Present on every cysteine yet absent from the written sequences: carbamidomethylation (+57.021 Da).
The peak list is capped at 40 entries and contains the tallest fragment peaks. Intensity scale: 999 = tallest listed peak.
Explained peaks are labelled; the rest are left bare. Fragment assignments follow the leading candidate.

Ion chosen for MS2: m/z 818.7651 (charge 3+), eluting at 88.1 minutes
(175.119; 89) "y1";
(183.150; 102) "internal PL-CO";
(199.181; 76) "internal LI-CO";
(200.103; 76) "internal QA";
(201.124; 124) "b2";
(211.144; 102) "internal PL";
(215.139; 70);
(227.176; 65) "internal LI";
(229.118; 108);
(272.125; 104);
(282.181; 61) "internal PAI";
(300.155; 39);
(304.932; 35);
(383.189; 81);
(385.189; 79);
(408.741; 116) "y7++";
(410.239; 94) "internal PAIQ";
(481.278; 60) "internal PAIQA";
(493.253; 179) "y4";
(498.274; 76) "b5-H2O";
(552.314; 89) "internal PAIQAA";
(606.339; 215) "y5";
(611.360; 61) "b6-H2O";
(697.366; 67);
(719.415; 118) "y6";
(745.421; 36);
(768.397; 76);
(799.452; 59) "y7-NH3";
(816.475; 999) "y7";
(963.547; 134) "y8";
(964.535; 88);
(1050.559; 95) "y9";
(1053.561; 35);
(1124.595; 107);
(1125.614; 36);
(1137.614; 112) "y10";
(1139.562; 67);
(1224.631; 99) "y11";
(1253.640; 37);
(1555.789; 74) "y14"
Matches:
1. ISFPAIQAAPSFSSSFPLIFNGR (confidence 99%)
Formula: C116H172N28O31; Calculated monoisotopic mass: 2453.2743 Da; Error: -0.4 ppm; Backbone bonds with an ion: 11 of 22; Order not fixed by the main ion series: I1-S2, F3-A9, P10-F12, F20-G22

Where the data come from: Species sampled: Dreissena polymorpha. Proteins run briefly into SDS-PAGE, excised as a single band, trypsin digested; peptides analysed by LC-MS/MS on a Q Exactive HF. Proteins were subjected to digestion with trypsin.